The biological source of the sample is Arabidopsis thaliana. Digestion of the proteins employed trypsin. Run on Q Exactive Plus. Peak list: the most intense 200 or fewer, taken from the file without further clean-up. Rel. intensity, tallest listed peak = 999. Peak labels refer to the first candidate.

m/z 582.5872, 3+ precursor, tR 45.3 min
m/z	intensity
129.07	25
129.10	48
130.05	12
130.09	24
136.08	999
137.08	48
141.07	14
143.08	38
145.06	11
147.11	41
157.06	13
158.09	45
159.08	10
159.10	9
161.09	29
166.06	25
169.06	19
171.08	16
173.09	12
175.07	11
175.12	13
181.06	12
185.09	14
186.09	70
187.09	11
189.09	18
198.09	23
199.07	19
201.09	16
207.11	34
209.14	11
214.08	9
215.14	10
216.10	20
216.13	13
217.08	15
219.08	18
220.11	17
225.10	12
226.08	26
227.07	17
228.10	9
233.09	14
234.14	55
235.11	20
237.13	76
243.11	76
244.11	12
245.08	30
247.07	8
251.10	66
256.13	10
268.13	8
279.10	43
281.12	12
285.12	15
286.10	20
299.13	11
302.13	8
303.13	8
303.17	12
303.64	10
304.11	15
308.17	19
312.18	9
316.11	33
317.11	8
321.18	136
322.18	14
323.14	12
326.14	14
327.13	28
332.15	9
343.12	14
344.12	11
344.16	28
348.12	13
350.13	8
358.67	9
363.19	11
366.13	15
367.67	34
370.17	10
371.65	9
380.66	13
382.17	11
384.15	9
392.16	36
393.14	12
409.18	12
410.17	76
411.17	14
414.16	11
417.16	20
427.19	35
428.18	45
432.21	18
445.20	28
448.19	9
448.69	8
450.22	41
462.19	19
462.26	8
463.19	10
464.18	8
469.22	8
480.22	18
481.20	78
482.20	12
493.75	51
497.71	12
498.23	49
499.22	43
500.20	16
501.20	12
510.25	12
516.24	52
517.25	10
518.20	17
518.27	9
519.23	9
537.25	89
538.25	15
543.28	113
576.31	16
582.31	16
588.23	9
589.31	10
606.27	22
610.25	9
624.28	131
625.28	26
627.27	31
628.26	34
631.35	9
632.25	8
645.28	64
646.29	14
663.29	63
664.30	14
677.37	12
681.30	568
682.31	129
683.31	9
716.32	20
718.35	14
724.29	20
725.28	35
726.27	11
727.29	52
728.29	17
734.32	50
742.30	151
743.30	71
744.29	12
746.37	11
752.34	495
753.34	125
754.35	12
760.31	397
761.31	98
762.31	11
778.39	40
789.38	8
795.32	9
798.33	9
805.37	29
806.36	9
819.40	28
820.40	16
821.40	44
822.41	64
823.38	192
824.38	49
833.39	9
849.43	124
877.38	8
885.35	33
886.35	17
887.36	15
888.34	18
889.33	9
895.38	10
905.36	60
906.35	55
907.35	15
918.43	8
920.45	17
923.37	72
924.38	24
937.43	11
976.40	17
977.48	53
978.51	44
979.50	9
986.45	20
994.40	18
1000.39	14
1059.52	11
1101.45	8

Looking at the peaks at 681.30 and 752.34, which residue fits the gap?
The distance between the peaks is 71.04, which fits the residue mass of alanine (A), 71.04.

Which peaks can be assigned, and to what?
imm Y at 136.08, y(7) at 681.30, y(8) at 752.34, b(7) at 760.31, y(9) at 823.38, b(7)-H2O at 742.30, y(3) at 321.18, y(6) at 624.28, y(7) 13C at 682.31, y(8) 13C at 753.34, b(7) 13C at 761.31, y(5) at 537.25, b(2) at 243.11, b(8) at 923.37, int DY-CO at 251.10, b(6) at 645.28, y(7)-H2O at 663.29, b(8)-H2O at 905.36, y(2) at 234.14, b(8)-NH3 at 906.35, b(5) at 516.24, y(9) 13C at 824.38, b(5)-H2O at 498.23, imm Y 13C at 137.08, y(1)-H2O at 129.10, b(4)-NH3 at 428.18, int DY at 279.10, b(5)-NH3 at 499.22, y(1) at 147.11, y(4) at 450.22, int AA at 143.08, b(4)-H2O at 427.19, y(8)-H2O^2+ at 367.67, b(6)-NH3 at 628.26, int YA-CO at 207.11, int AED at 316.11, b(6)-H2O at 627.27, int ED at 245.08, y(3)^2+ at 161.09, y(9)-H2O at 805.37, b(4) at 445.20, b(3) at 344.16, b(3)-NH3 at 327.13, b(2)-NH3 at 226.08, y(6) 13C at 625.28, int AG at 129.07, b(8) 13C at 924.38, y(1)-NH3 at 130.09, int NT-H2O at 198.09, y(6)-H2O at 606.27, int YA at 235.11, int NT at 216.10, int TAED at 417.16, int SSE-H2O at 286.10, int SE-H2O at 199.07, int SE-CO at 189.09, y(4)-H2O at 432.21, b(9) at 994.40, int ED-H2O at 227.07, b(9)-H2O at 976.40, int AE at 201.09, y(5) 13C at 538.25, b(8)-NH3 13C at 907.35, int SE at 217.08, int SSE at 304.11, y(7)-H2O 13C at 664.30, b(6) 13C at 646.29, y(3) 13C at 322.18, b(3)-H2O at 326.14, y(2)-H2O at 216.13, int SS-H2O at 157.06, b(2) 13C at 244.11, int TA at 173.09, b(2)-H2O at 225.10, y(8) 13C2 at 754.35, y(3)-H2O at 303.17, int GS at 145.06, b(7) 13C2 at 762.31, int SS at 175.07, b(5) 13C at 517.25, y(6)-H2O^2+ at 303.64, a(8) at 895.38, y(7)-H2O^2+ at 332.15, y(7) 13C2 at 683.31, int TAE at 302.13, int DYA at 350.13

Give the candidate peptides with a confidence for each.
QNTTAEDYAAGSSESSK
P(correct): 0.99

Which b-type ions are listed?
b2, b3, b4, b5, b6, b7, b8 and b9.

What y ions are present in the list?
y1, y2, y3, y4, y5, y6, y7, y8 and y9.

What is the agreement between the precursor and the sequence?
Expected m/z 582.5869; deviation +0.6 ppm.

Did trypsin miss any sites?
None present.